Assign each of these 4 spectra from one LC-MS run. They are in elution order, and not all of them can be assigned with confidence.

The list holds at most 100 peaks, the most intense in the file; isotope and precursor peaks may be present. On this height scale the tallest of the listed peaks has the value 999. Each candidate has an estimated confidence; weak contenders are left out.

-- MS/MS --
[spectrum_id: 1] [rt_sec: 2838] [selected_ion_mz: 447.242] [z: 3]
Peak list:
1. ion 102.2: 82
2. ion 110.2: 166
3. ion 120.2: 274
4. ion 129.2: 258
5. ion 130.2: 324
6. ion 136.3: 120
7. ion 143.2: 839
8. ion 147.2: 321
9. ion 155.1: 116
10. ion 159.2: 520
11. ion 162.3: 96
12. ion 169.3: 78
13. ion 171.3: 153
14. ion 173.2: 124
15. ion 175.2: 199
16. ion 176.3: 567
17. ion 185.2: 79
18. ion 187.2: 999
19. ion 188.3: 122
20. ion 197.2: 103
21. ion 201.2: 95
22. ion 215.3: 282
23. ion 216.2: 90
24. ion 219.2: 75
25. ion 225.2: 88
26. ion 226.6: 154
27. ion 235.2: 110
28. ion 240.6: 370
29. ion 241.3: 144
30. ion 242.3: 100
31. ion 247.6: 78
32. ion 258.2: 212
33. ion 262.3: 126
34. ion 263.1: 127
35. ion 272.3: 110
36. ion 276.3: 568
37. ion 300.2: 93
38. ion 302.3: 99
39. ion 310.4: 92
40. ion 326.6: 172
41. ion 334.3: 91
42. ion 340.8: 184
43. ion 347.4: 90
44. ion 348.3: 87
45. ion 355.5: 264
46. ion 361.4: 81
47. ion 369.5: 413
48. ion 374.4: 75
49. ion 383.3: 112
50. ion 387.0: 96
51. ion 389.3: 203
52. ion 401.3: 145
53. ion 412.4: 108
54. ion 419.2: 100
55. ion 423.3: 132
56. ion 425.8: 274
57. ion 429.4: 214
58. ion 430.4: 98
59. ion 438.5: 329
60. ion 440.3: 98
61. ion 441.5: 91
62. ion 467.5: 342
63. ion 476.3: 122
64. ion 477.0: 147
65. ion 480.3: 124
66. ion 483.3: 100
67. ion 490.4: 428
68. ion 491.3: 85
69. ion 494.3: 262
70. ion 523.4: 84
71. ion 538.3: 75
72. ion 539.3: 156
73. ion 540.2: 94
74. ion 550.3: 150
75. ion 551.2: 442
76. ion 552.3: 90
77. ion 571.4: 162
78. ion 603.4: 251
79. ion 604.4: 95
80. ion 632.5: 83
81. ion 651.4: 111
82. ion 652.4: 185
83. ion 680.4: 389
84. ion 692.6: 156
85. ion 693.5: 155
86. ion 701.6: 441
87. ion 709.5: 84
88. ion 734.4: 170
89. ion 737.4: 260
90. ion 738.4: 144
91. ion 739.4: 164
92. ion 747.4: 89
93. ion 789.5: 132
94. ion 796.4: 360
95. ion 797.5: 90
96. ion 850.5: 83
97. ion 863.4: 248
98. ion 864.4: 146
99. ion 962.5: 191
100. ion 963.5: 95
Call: RH(cam)EAWITLEK
How sure: about even
Competing matches: (cam)-RHEAWITLEK - less likely
Too few site-determining ions to place the modification firmly.
Annotation, assuming the first: 147.2 is y1, 276.3 is y2, 389.3 is y3, 490.4 is y4, 603.4 is y5, 302.3 is y5^2, 789.5 is y6, 176.3 is b2^2, 480.3 is b3, 551.2 is b4, 737.4 is b5, 369.5 is b5^2, 850.5 is b6, 425.8 is b6^2, 476.3 is b7^2, 130.2 is y1-17, 258.2 is y2-18, 334.3 is b2-17, 467.5 is b7-18^2, 129.2 is a1 or y1-18, 159.2 is imm(W), 491.3 is y4 M+1, 552.3 is b4 M+1, 604.4 is y5 M+1, 738.4 is b5 M+1

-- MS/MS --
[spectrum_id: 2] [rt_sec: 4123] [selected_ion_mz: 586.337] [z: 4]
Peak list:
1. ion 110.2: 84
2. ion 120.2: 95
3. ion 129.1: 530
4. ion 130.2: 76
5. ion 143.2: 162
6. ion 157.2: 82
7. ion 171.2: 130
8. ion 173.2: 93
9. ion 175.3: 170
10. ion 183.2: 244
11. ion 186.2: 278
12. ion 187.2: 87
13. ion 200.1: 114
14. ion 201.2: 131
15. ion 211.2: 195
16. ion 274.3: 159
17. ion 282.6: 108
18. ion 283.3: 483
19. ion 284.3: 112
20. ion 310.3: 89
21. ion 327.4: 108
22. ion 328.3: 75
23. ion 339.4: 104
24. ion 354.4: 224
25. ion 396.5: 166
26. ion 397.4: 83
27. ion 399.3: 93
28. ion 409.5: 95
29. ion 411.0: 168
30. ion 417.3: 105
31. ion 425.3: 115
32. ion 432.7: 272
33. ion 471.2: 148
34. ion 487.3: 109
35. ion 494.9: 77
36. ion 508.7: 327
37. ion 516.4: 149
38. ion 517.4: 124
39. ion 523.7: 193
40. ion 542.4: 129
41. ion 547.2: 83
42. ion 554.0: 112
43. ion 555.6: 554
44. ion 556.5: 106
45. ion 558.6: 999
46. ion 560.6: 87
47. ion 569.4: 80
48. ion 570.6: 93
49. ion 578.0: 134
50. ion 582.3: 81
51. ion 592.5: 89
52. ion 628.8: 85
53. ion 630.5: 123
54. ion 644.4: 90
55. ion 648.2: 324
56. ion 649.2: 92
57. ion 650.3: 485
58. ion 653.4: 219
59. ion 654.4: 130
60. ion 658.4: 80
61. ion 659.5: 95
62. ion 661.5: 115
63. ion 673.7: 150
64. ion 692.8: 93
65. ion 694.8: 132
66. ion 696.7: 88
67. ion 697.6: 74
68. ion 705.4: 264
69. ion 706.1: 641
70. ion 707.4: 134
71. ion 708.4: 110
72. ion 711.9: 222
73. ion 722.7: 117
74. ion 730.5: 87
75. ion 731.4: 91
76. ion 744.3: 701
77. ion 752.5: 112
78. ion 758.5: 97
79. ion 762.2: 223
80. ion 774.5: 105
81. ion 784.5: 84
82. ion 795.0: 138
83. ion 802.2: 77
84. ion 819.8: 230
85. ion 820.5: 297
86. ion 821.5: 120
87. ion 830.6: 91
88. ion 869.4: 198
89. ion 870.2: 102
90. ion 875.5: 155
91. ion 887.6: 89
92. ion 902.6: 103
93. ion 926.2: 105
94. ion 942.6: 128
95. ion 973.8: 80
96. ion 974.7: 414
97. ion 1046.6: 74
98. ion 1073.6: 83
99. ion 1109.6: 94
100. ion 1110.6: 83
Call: LPGKPLVDIN(deam)GKPM(ox)IVHVLER
How sure: more likely than not
Annotation: 175.3 is y1, 417.3 is y3, 516.4 is y4, 653.4 is y5, 752.5 is y6, 1109.6 is y9, 555.6 is y9^2, 648.2 is y11^2, 762.2 is y13^2, 508.7 is y13^3, 819.8 is y14^2, 211.2 is b2, 820.5 is b8, 411.0 is b8^2, 399.3 is y3-18, 183.2 is a2, 705.4 is b7 or y12^2, 110.2 is imm(H), 821.5 is b8 M+1, 1110.6 is y9 M+1

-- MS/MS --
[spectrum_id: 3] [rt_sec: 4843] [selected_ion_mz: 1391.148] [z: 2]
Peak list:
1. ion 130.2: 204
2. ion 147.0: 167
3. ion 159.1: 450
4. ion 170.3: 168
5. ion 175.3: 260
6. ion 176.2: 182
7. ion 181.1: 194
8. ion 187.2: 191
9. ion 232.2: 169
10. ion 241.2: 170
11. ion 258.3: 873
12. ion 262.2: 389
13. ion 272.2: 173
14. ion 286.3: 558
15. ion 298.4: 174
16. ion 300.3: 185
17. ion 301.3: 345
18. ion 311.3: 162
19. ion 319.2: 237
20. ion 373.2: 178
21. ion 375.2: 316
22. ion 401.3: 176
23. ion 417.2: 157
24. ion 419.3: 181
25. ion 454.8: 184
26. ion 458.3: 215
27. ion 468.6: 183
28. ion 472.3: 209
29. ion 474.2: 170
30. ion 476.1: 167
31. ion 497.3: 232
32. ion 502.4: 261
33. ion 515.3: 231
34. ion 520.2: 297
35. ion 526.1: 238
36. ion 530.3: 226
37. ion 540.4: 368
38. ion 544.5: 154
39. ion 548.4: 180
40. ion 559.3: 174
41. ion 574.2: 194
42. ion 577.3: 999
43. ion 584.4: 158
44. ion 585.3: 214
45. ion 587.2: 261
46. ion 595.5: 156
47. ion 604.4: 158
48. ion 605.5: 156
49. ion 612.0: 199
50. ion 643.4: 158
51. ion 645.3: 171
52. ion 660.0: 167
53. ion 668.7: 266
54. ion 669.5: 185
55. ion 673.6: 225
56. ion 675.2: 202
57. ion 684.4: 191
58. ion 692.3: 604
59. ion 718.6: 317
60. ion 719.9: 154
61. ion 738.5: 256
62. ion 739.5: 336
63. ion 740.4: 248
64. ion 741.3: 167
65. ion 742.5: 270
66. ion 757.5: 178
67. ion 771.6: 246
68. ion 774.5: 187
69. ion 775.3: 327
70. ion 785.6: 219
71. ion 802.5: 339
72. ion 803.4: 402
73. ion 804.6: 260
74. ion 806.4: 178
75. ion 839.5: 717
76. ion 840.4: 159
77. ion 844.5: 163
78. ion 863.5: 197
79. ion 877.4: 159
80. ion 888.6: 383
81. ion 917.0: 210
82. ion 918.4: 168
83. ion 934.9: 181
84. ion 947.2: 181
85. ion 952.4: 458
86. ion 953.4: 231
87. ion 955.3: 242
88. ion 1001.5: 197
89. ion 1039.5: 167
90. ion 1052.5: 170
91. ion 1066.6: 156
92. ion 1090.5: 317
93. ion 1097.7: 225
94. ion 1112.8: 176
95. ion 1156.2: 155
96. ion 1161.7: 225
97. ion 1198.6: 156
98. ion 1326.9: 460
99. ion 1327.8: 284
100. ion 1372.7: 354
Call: WVEGLTFLGESSSGHQILM(ox)DGNSGDK at M+1
How sure: highly likely
Mods: oxidation on M19 | Molecular formula: C119H182N32O43S | Backbone bonds with an ion: 11 of 25 | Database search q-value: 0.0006
Annotation: 147.0 is y1, 262.2 is y2, 319.2 is y3, 520.2 is y5, 577.3 is y6, 692.3 is y7, 839.5 is y8, 952.4 is y9, 286.3 is b2, 472.3 is b4, 585.3 is b5, 130.2 is y1-17, 559.3 is y6-18, 675.2 is y7-17, 258.3 is a2, 840.4 is y8 M+1, 953.4 is y9 M+1

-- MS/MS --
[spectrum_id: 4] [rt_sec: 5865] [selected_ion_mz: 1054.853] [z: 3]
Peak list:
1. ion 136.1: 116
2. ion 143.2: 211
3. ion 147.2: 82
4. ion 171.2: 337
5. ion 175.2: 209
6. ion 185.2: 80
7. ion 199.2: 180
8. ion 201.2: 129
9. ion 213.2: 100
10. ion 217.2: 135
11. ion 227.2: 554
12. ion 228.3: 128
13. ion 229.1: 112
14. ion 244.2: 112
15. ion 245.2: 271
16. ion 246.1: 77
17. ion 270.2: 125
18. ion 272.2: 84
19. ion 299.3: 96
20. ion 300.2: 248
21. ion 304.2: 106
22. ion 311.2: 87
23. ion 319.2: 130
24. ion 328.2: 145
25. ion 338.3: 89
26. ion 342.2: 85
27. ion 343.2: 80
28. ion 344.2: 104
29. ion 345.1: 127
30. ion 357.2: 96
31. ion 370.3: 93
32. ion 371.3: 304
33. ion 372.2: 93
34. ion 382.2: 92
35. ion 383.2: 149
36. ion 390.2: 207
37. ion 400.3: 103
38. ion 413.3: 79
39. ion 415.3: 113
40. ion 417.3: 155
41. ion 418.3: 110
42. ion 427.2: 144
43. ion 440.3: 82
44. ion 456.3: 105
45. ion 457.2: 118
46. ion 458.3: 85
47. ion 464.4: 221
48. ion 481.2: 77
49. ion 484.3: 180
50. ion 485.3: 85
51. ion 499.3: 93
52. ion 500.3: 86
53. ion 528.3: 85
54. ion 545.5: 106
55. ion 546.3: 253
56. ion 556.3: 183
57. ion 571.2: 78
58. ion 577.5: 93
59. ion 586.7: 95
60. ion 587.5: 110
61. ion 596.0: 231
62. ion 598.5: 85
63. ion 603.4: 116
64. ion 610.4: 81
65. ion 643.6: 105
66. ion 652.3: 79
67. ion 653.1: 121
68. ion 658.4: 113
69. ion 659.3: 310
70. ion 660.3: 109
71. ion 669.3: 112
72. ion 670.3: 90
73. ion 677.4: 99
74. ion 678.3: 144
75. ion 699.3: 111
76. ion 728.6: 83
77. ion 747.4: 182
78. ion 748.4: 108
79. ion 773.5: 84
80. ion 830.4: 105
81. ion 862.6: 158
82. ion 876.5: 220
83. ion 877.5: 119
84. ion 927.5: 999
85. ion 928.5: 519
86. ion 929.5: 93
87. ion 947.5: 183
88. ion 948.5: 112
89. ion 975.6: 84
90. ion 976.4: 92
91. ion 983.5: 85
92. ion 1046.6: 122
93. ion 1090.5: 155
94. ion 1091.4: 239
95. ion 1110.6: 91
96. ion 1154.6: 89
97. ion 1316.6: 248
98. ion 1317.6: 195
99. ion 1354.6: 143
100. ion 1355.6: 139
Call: none found

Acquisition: enzyme=trypsin. Analysis was carried out on Orbitrap Fusion Lumos. Fragments were measured at unit resolution, so match them within 0.5 m/z.